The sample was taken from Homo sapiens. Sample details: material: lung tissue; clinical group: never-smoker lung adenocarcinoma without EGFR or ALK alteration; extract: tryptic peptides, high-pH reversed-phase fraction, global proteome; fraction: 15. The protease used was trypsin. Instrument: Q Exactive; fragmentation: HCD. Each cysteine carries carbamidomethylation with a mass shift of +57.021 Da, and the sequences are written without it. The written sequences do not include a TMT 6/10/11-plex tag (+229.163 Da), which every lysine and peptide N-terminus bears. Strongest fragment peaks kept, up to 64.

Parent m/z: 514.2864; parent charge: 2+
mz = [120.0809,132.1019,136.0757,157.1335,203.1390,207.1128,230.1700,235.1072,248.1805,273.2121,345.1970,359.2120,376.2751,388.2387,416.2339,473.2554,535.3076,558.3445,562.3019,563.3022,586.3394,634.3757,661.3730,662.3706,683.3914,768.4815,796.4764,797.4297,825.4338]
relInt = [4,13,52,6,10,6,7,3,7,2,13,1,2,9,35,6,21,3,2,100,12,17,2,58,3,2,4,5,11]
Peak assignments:
m/z 132.1019: y1 +I
m/z 203.1390: y2 +A
m/z 345.1970: b1 +D
m/z 416.2339: b2 +A
m/z 563.3022: b3 +F
m/z 662.3706: b4 +V
m/z 825.4338: b5 +Y
m/z 388.2387: a2
m/z 535.3076: a3
m/z 634.3757: a4
m/z 207.1128: YA-CO internal
m/z 235.1072: YA internal
m/z 120.0809: imm F
m/z 136.0757: imm Y
m/z 230.1700: intact tag
Best candidate: DAFVYAI
Confidence: very high
Modified residues: only the fixed ones; Theoretical neutral mass: 1026.5589 Da; Precursor mass error: -0.6 ppm; Matched intensity: 86%; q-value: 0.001; From protein: Transmembrane 9 superfamily member 3 (TM9SF3, Q9HD45); Position in protein: 118-124; Taxon: Homo sapiens; Precursor neutral mass: 1026.558 Da; Termini: one end was not made by the enzyme